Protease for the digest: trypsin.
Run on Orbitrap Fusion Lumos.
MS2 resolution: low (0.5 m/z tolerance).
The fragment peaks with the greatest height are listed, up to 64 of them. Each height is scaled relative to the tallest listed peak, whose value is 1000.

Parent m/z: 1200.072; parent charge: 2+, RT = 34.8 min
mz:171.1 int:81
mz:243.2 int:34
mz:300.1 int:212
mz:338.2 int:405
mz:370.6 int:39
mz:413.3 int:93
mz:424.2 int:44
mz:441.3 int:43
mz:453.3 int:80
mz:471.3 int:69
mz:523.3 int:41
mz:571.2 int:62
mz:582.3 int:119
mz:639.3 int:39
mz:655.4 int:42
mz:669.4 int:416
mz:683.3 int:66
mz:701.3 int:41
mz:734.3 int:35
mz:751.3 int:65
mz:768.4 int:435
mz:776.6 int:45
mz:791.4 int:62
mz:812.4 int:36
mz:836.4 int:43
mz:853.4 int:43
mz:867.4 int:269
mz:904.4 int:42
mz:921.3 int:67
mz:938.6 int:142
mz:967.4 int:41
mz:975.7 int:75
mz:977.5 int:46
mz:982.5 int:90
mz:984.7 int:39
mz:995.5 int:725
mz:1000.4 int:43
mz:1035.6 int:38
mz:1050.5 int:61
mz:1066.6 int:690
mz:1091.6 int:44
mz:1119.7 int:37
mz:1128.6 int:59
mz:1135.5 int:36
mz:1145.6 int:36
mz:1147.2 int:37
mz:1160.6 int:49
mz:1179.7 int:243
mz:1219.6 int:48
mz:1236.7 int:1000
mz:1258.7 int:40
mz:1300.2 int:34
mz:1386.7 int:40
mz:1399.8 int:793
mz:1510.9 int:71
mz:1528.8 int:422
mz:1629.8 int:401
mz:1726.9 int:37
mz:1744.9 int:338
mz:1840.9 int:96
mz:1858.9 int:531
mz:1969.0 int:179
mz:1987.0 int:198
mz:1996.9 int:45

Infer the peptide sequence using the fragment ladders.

For precursor m/z 1200.072 and charge 2+: neutral mass 2398.129 Da.

y ladder, starting at 19.018 for water plus a proton, read from the C-terminus:
y2 338.2: +319.2 = a gap, perhaps R + Y
y3 453.3: +115.1 = D
y4 582.3: +129.0 = E
y5 669.4: +87.1 = S
y6 768.4: +99.0 = V
y7 867.4: +99.0 = V
y8 938.6: +71.2 = A
y9 995.5: +56.9 = G
y10 1066.6: +71.1 = A
y11 1179.7: +113.1 = L/I
y12 1236.7: +57.0 = G
y13 1399.8: +163.1 = Y
y14 1528.8: +129.0 = E
y15 1629.8: +101.0 = T
y16 1744.9: +115.1 = D
y17 1858.9: +114.0 = N
y18 1987.0: +128.1 = K/Q
Delta mass, final y ion to intact peptide (MH+): 412.1 = unidentified residues

Starting from a proton (1.007), the b series reads from the N-terminus:
b2 171.1: +170.1 = a gap, perhaps A + V, or G + L/I
b3 300.1: +129.0 = E
b4 413.3: +113.2 = L/I
b6 655.4: +242.1 = a gap, perhaps E + L/I, or K/Q + N
b? 1000.4: +345.0 = unidentified residues

These steps get as far as (170.1 Da)EL(K/Q)NDTEYGLAGAVVSED(319.2 Da), leaving the gaps open. I and L are not distinguished.

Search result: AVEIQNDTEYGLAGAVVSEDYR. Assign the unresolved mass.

- AV: calculated 170.106, observed 170.1
- YR: calculated 319.164, observed 319.2
The whole peptide comes to 2398.129 Da, against 2398.129 measured.

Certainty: very high, 99%
Peak labels: b2 = 171.1, b3 = 300.1, y2 = 338.2, b4 = 413.3, y3 = 453.3, b5-H2O = 523.3, y4 = 582.3, b6 = 655.4, y5 = 669.4, y6 = 768.4, b8-H2O = 853.4, y7 = 867.4, y8 = 938.6, y9-H2O = 977.5, b9-H2O = 982.5, y9 = 995.5, b9 = 1000.4, y19^2 = 1050.5, y10 = 1066.6, a10 = 1135.5, b10-H2O = 1145.6, y11 = 1179.7, y12-NH3 = 1219.6, y12 = 1236.7, b13-H2O = 1386.7, y13 = 1399.8, y14-H2O = 1510.9, y14 = 1528.8, y15 = 1629.8, y16-H2O = 1726.9, y16 = 1744.9, y17-H2O = 1840.9, y17 = 1858.9, y18-H2O = 1969.0, y18 = 1987.0